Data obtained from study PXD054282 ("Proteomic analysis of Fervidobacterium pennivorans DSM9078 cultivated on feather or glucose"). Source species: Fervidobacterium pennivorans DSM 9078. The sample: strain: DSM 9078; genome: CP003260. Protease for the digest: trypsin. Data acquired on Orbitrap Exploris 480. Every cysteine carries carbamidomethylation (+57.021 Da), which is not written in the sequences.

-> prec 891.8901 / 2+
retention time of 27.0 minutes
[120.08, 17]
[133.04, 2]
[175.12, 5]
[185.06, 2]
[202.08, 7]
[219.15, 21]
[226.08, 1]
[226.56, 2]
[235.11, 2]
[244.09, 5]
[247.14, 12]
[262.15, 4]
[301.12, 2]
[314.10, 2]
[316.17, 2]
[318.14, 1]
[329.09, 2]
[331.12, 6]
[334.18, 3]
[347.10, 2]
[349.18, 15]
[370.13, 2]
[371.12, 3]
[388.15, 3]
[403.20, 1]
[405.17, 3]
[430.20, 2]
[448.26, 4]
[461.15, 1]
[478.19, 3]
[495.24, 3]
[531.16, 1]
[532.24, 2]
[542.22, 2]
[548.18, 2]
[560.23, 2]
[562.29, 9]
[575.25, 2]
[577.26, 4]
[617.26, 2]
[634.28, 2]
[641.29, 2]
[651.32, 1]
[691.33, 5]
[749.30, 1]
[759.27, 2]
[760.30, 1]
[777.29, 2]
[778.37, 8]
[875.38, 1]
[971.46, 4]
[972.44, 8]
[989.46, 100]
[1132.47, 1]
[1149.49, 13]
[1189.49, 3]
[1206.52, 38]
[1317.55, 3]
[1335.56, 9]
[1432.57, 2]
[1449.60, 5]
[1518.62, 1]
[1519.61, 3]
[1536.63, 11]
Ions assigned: y1 at 175.12, y2 at 262.15, y3 at 349.18, y4 at 448.26, y5 at 562.29, y6 at 691.33, y7 at 778.37, y9 at 989.46, y9²⁺ at 495.24, y10 at 1149.49, y10²⁺ at 575.25, y11 at 1206.52, y12 at 1335.56, y13 at 1449.60, y14 at 1536.63, b2 at 247.14, b3 at 334.18, b5 at 577.26, b6 at 634.28, y8-NH3 at 875.38, y9-H2O at 971.46, y9-NH3 at 972.44, y10-NH3 at 1132.47, y11-NH3 at 1189.49, y12-H2O at 1317.55, y13-NH3 at 1432.57, y14-H2O at 1518.62, y14-NH3 at 1519.61, b3-H2O at 316.17, b5-NH3 at 560.23, b6-NH3 at 617.26, b7-NH3 at 777.29, a2 at 219.15, int SN at 202.08, int NE-H2O at 226.08, int FS at 235.11, int NE at 244.09, int NEG at 301.12, int EGC-H2O at 329.09, int SNE at 331.12, int EGC at 347.10, int SNEG at 388.15, int FSNE at 478.19, int PNSEN at 542.22, int PNSENV at 641.29, imm(F) at 120.08, imm(C(cam)) at 133.04
Peptide call: VFSNEGCPNSENVSSR, very high
Formula: C71H111N23O29S
Share of listed intensity explained: 92%
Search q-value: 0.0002
Protein's organism: Fervidobacterium pennivorans
Observed mass: 1781.766 Da
Stretches of unproven order: V1-F2, P8-N9